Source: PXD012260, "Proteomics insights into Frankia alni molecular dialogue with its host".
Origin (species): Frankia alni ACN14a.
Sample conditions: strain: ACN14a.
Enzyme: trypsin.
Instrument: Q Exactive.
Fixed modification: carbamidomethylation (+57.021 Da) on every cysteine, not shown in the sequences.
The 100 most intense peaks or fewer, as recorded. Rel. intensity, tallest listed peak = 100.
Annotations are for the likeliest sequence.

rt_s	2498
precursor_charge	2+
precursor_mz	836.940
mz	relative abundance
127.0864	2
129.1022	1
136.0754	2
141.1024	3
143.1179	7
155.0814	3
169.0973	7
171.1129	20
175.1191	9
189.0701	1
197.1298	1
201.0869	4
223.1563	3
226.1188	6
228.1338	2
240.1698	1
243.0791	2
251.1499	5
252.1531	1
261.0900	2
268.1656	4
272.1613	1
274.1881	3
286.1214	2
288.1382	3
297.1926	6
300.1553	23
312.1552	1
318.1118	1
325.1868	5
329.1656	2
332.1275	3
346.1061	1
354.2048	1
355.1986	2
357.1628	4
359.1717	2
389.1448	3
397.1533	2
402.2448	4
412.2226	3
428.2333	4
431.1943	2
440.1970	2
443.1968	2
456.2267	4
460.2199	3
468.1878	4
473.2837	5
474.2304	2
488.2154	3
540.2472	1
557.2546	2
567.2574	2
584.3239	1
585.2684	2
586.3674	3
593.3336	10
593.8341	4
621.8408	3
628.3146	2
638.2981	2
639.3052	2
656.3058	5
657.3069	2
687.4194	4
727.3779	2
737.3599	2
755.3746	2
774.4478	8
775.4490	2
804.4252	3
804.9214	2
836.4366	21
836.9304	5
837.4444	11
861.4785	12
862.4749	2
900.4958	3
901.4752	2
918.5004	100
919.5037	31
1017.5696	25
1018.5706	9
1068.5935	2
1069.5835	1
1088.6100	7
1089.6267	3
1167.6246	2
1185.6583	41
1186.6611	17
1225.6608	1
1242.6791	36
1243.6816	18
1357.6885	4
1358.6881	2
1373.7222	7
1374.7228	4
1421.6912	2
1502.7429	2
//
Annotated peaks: 127.09 = internal-GP-CO, 141.10 = internal-PA-CO, 143.12 = a2, 155.08 = internal-GP, 169.10 = internal-PA, 171.11 = b2, 175.12 = y1, 189.07 = internal-MG, 201.09 = internal-AE, 226.12 = internal-GPA, 228.13 = internal-QV, 243.08 = internal-EM-H2O, 261.09 = internal-EM, 268.17 = internal-PAV, 272.16 = a3, 274.19 = y2, 286.12 = internal-MGP, 300.16 = b3, 318.11 = internal-EMG, 325.19 = internal-GPAV, 332.13 = internal-AEM, 402.24 = y3, 431.19 = b4, 460.22 = a5, 473.28 = y4, 488.22 = b5, 567.26 = b6-H2O, 584.32 = y12-H2O^2, 585.27 = b6, 586.37 = y5, 593.33 = y12^2, 593.83 = y12^2 M+1, 621.84 = y13^2, 628.31 = a7, 638.30 = b7-H2O, 639.31 = b7-H2O M+1, 656.31 = b7, 657.31 = b7 M+1, 687.42 = y6, 727.38 = a8, 737.36 = b8-H2O, 755.37 = b8, 774.45 = y7, 775.45 = y7 M+1, 861.48 = y8, 862.47 = y8 M+1, 900.50 = y9-H2O, 901.48 = y9-NH3, 918.50 = y9, 919.50 = y9 M+1, 1017.57 = y10, 1018.57 = y10 M+1, 1088.61 = y11, 1185.66 = y12, 1186.66 = y12 M+1, 1225.66 = y13-NH3, 1242.68 = y13, 1243.68 = y13 M+1, 1373.72 = y14, 1374.72 = y14 M+1
Putative peptide: VAEMGPAVGSSTLAQVR (confidence 0.99)
PTMs: none
Molecular formula: C70H121N21O24S
Calculated mass: 1671.8614 Da
Cleavages seen: 15 of 16
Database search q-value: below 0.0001